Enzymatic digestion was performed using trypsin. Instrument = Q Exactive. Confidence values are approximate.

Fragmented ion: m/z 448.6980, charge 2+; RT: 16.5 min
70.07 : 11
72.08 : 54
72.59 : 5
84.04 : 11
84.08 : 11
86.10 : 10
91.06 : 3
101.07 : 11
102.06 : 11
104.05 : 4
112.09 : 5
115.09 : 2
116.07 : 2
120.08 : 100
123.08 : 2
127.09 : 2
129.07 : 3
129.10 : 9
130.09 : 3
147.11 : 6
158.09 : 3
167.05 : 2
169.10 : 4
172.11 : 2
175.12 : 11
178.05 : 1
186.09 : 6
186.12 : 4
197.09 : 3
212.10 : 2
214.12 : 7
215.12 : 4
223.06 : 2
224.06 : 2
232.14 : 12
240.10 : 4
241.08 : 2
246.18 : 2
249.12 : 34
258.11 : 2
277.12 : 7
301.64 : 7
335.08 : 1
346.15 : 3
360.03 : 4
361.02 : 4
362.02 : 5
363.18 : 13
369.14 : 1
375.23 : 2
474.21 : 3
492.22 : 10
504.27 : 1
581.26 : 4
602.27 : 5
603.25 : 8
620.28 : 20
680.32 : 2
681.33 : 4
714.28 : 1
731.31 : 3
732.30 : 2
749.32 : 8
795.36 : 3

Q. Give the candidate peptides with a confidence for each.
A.
#1 FEQEMGR - 99%

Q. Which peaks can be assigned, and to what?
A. 120.08 = F immonium, 249.12 = a2, 620.28 = y5, 363.18 = y3, 232.14 = y2, 175.12 = y1, 101.07 = Q immonium, 84.04 = E-H2O immonium, 102.06 = E immonium, 492.22 = y4, 603.25 = y5-NH3, 749.32 = y6, 301.64 = y5-H2O 2+, 277.12 = b2, 602.27 = y5-H2O, 112.09 = R-NH3 immonium, 240.10 = internal-EQ-H2O, 104.05 = M immonium, 158.09 = y1-NH3, 474.21 = y4-H2O, 346.15 = y3-NH3, 731.31 = y6-H2O, 258.11 = internal-EQ, 732.30 = y6-NH3

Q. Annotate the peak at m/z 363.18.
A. The peak at m/z 363.18 is the ion y3, which here means the last 3 residues (MGR), charge 1+.

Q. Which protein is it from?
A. Putative ATPase, AAA family (NITMOv2_0800, A0A0K2G8G9), residues 164 to 170.

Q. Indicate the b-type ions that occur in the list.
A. b2.

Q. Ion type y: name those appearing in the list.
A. y1, y2, y3, y4, y5 and y6.